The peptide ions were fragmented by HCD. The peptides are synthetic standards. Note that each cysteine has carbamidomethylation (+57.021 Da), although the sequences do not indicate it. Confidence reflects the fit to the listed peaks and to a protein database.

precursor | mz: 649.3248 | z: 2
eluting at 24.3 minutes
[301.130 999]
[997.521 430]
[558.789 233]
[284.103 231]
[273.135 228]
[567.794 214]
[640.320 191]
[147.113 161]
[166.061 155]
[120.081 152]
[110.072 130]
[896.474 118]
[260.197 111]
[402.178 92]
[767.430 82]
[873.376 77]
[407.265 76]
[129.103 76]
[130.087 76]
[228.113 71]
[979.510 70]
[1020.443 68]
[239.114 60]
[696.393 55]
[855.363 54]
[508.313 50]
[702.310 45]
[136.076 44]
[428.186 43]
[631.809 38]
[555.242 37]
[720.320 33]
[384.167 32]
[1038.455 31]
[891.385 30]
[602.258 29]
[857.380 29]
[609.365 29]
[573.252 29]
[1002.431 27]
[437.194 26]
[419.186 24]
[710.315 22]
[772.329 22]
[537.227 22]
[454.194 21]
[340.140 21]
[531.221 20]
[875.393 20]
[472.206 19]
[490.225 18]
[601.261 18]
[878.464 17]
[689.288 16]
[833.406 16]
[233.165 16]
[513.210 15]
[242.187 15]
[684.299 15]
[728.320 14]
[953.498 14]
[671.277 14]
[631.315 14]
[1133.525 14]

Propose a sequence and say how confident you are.
YHTEASTTFIK (prob. 99%)

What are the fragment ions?
H immonium = 110.07; F immonium = 120.08; y1-H2O = 129.10; y1-NH3 = 130.09; Y immonium = 136.08; y1 = 147.11; int. HT = 239.11; y2-H2O = 242.19; y2 = 260.20; a2 = 273.14; b2 = 301.13; b3-H2O = 384.17; b3 = 402.18; y3 = 407.27; b8-H2O²⁺ = 437.19; y4 = 508.31; b4-H2O = 513.21; b4 = 531.22; y10-H2O²⁺ = 558.79; y10²⁺ = 567.79; b5 = 602.26; y5 = 609.37; precursor-H2O²⁺ = 640.32; b6-H2O = 671.28; b6 = 689.29; y6 = 696.39; y7 = 767.43; b7-H2O = 772.33; b8-H2O = 873.38; y8-H2O = 878.46; b8 = 891.39; y8 = 896.47; y9-H2O = 979.51; y9 = 997.52; b9-H2O = 1020.44; b9 = 1038.46; b10-H2O = 1133.53

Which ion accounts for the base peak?
m/z 301.130 is assigned as b2, that is, the first 2 residues (YH), charge 1+.

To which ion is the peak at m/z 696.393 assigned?
m/z 696.393 represents y6, namely the last 6 residues (STTFIK), charge 1+.